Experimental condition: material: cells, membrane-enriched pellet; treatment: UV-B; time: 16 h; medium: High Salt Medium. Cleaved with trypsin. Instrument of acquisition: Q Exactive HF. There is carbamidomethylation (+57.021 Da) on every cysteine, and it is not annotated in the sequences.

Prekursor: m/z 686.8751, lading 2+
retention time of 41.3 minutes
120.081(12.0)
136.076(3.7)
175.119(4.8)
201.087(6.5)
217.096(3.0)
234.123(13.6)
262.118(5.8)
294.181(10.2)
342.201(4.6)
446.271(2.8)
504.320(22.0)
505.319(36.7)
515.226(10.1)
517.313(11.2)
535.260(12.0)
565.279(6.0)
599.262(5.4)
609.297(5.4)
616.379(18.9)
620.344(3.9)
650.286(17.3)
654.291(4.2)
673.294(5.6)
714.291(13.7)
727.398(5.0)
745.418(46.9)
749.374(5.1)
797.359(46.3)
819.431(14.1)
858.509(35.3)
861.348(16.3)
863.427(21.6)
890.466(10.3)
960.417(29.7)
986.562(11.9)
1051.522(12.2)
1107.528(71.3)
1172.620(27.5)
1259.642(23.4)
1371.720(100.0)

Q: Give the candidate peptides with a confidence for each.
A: ISGEQLEVAIASR (99%)

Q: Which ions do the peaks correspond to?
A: y7+ = 745.418 | y8+ = 858.509 | y11+ = 1172.620 | y12+ = 1259.642 | y6+ = 616.379 | y9+ = 986.562 | y5+ = 517.313 | y7-H2O+ = 727.398 | y1+ = 175.119 | int LEV = 342.201 | y4+ = 446.271

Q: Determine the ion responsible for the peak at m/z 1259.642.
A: The peak at m/z 1259.642 is y12+: the last 12 residues (SGEQLEVAIASR), charge 1+.

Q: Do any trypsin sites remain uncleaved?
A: It has none.

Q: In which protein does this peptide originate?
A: Uncharacterized protein (CHLRE_02g142800v5, A8J0Q8), residues 65 to 77.

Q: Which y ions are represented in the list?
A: y1, y4, y5, y6, y7, y8, y9, y11 and y12.